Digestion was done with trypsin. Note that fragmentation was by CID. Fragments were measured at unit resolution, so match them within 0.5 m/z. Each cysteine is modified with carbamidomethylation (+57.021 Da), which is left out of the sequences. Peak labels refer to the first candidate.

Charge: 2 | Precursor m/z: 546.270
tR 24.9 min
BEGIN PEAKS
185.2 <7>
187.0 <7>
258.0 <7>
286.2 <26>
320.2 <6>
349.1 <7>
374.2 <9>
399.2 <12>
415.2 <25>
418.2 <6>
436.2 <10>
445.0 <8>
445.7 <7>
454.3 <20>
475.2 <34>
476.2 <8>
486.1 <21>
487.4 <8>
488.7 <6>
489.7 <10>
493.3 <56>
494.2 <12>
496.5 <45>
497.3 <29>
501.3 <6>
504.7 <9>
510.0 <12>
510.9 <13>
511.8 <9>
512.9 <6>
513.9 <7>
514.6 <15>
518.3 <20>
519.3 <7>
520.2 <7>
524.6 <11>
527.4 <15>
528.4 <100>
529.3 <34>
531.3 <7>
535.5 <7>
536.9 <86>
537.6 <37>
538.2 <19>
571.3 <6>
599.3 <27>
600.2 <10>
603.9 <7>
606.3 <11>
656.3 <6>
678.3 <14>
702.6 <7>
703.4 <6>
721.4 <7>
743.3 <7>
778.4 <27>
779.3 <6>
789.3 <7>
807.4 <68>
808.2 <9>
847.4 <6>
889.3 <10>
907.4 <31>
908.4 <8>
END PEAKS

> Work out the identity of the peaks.
349.1 [y3] | 436.2 [y4] | 493.3 [y5] | 606.3 [y6] | 721.4 [y7] | 778.4 [y8] | 907.4 [y9] | 454.3 [y9++] | 489.7 [y10++] | 185.2 [b2] | 486.1 [b5] | 599.3 [b6] | 656.3 [b7] | 743.3 [b8] | 418.2 [y4-H2O] | 286.2 [a3] | 571.3 [a6] | 536.9 [precursor-H2O++] | 494.2 [y5 isotope] | 600.2 [b6 isotope] | 779.3 [y8 isotope] | 908.4 [y9 isotope]

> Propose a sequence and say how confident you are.
LAEGDIGSSSR
Est. probability: 99%
Next best: nothing close

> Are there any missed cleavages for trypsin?
None present.

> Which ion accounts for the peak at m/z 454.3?
It is y9++ at m/z 454.3: the last 9 residues (EGDIGSSSR), charge 2+.

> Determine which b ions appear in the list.
b2, b5, b6, b7 and b8.

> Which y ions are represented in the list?
y3, y4, y5, y6, y7, y8, y9 and y10.